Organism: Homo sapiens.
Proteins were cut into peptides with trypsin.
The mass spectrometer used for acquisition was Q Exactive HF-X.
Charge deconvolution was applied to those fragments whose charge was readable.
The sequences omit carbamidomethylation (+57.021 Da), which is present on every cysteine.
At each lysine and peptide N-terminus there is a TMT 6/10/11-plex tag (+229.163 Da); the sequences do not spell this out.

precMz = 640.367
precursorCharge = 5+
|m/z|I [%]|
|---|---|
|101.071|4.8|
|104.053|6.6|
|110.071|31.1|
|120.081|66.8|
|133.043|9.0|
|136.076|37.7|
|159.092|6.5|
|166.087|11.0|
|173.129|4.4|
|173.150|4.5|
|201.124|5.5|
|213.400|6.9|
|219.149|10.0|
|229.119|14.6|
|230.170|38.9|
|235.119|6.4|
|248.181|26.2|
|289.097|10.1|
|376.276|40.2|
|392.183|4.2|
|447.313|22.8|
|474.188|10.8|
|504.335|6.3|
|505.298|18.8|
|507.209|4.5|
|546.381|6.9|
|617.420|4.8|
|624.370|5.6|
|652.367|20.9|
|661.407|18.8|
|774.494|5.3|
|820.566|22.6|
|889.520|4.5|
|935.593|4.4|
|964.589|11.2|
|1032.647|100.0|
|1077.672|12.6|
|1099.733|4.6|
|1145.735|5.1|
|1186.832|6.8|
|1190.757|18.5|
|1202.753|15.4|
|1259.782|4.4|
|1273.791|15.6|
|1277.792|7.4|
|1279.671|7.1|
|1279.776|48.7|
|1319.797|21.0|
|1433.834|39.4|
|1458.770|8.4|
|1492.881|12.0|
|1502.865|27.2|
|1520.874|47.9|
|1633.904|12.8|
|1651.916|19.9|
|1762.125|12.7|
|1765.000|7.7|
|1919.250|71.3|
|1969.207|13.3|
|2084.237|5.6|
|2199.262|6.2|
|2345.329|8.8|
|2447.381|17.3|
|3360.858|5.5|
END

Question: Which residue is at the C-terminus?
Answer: K, lysine.

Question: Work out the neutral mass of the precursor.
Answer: Result 3196.799 Da; calc: (m/z − 1.00728) × 5.

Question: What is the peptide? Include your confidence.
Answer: VYKDLLENSMLCAGIPDSKK
ID confidence: 99%

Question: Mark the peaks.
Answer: 376.276 (y1+ +K) | 820.566 (y3+ +SK) | 935.593 (y4+ +D) | 1032.647 (y5+ +P) | 1145.735 (y6+ +I) | 1202.753 (y7+ +G) | 1273.791 (y8+ +A) | 964.589 (b4+) | 1077.672 (b5+ +L) | 1190.757 (b6+ +L) | 1319.797 (b7+ +E) | 1433.834 (b8+ +N) | 1520.874 (b9+ +S) | 1651.916 (b10+ +M) | 1765.000 (b11+ +L) | 1502.865 (b9-H2O+) | 1633.904 (b10-H2O+) | 1492.881 (a9+) | 201.124 (int. DL-CO) | 229.119 (int. DL) | 289.097 (int. CAG) | 104.053 (immonium M) | 133.043 (immonium C(cam)) | 136.076 (immonium Y) | 230.170 (intact tag)

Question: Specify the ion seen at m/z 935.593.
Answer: The ion y4+ gives the peak at m/z 935.593; it corresponds to the last 4 residues (DSKK), charge 1+.